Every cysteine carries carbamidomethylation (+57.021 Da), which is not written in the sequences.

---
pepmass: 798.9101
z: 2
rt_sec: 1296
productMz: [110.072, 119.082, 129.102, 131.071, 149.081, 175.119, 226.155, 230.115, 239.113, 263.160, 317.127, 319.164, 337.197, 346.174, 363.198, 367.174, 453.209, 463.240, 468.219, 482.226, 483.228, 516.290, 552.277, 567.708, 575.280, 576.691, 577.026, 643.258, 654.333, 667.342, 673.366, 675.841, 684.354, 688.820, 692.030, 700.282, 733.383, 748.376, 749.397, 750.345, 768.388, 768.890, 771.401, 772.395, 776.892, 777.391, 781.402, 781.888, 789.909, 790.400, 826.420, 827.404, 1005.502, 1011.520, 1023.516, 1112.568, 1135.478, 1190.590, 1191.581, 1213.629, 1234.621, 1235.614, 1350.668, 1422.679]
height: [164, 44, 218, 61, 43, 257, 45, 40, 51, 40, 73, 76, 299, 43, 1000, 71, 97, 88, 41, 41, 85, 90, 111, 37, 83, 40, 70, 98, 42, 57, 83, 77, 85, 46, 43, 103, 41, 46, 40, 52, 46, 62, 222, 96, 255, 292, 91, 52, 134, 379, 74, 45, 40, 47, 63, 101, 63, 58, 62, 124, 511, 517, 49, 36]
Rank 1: TQHTTTRPVPDTSR
Certainty: very strong
Other contenders: none
Modifications: none
Formula: C65H109N23O24
Monoisotopic mass: 1595.8016 Da
Error: +2.5 ppm
Intensity explained: 56%
Bond coverage: 8 of 13
Organism: Homo sapiens
Order not fixed by the main ion series: T5-R7, P8-V9, P10-D11, T12-S13
Marked peaks: y3 at 363.198 | b11 isotope at 1235.614 | b11 at 1234.621 | p-NH3++ at 790.400 | y1 at 175.119 | y7 at 771.401 | Imm-H at 110.072 | p-H2O++ at 789.909 | y11-NH3 at 1213.629 | y10-NH3 at 1112.568 | y12++ at 684.354 | y5 at 575.280 | y12-NH3++ at 675.841 | b7 at 826.420 | b3 at 367.174 | internal HT at 239.113 | y12-NH3 at 1350.668 | y9-NH3 at 1011.520 | y13++ at 748.376 | y3-NH3 at 346.174 | b4 at 468.219 | b9-NH3 at 1005.502 | b2 at 230.115 | b13 at 1422.679

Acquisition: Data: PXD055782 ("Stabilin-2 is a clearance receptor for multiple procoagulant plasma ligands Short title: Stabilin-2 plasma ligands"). Sample species: Homo sapiens. Sample details: material: cultured cells incubated with human plasma; treatment: human plasma and biotin (TurboID proximity labeling); extract: streptavidin pull-down of biotinylated proteins. The digestion used trypsin. These are HCD spectra acquired on Q Exactive.